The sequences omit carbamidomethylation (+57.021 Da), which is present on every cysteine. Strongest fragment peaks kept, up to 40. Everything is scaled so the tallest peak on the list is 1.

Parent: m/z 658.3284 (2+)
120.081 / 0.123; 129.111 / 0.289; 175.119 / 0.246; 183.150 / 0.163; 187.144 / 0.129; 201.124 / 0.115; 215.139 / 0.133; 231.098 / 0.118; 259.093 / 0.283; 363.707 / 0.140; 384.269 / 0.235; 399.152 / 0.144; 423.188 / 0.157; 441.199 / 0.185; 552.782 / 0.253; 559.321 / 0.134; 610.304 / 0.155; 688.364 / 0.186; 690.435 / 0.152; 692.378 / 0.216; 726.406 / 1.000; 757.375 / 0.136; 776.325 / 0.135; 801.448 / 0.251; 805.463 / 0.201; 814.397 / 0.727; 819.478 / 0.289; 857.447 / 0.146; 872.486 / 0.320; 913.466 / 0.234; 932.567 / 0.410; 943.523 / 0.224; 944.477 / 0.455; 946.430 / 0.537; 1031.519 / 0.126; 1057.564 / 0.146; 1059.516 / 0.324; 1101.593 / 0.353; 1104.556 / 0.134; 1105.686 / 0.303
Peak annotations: immonium F 120.081, y(1) 175.119, a(2) 231.098, b(2) 259.093, y(6)^2 363.707, b(4)-H2O 441.199, y(6) 726.406, y(7) 857.447, y(8) 944.477, y(9) 1057.564
Call: EEISMPGLHFR 99%
PTMs: none
Elemental formula: C58H90N16O17S
Calculated mass: 1314.6391 Da
Mass error: +2.4 ppm
Intensity explained: 28%
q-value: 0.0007
Protein: Protein HflK (hflK, Q2K6H0)
Residues: 99-109
Organism: Rhizobium etli
Residues the ladder does not order: P6-F10

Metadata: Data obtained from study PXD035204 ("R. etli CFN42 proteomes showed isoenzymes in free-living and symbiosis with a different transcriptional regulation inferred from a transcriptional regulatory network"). Organism: Rhizobium etli CFN 42. Digestion of the proteins employed trypsin. Setup: LTQ, HCD.